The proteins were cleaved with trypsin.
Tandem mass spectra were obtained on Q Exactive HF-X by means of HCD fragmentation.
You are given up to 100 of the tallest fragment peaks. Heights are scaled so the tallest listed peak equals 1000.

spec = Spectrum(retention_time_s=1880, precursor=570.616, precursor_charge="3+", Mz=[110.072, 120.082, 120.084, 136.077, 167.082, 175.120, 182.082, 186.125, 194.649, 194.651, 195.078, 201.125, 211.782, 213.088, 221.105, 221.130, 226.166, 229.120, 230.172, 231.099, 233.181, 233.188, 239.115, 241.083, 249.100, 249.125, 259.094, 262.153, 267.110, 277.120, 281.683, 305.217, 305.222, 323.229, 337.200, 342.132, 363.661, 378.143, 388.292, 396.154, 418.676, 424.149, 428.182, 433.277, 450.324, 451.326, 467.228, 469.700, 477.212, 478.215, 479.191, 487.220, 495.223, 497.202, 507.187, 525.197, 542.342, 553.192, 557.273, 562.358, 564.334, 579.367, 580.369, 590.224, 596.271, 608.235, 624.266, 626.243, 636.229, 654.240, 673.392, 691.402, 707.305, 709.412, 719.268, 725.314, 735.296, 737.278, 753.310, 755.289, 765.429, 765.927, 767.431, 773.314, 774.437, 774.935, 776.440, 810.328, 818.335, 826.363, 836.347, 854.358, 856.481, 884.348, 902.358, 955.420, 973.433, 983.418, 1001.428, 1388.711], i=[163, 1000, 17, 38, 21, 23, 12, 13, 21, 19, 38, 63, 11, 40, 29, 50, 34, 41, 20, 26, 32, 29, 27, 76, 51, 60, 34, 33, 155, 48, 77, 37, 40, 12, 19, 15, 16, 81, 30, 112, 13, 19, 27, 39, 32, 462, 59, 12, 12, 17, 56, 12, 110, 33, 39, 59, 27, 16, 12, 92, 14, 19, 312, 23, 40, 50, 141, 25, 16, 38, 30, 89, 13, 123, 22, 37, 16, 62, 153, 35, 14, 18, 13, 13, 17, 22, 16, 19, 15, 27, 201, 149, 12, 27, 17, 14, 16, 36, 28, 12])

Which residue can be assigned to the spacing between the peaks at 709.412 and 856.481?
The gap is 147.069, which matches phenylalanine (F), residue mass 147.068.

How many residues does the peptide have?
11 residues in total.

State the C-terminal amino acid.
Lysine (K).

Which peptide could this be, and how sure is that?
VEEHEETFEEK[TMTpro]
Match confidence: near certain, 99%

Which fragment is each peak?
451.326 y1; 226.166 y1++; 580.369 y2; 709.412 y3; 856.481 y4; 229.120 b2; 495.223 b4; 624.266 b5; 753.310 b6; 854.358 b7; 1001.428 b8; 562.358 y2-H2O; 281.683 y2-H2O++; 691.402 y3-H2O; 477.212 b4-H2O; 735.296 b6-H2O; 836.347 b7-H2O; 418.676 b7-H2O++; 983.418 b8-H2O; 201.125 a2; 467.228 a4; 596.271 a5; 725.314 a6; 826.363 a7; 973.433 a8; 213.088 int. ET-H2O; 221.130 int. TF-CO; 231.099 int. ET; 239.115 int. EH-CO; 241.083 int. EE-H2O; 249.100 int. EH-H2O; 249.125 int. TF; 259.094 int. EE; 267.110 int. EH; 277.120 int. FE; 378.143 int. EEH-H2O; 396.154 int. EEH; 497.202 int. HEET; 525.197 int. EEHE; 110.072 imm(H); 120.082 imm(F); 305.217 whole tag

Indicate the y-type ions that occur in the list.
y1, y2, y3 and y4.

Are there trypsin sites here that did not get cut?
There are none.

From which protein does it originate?
Neurofilament medium polypeptide (Nefm, P08553), residues 815 to 825.

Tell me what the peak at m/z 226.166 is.
The peak at m/z 226.166 is y1++: the last residue (K), charge 2+.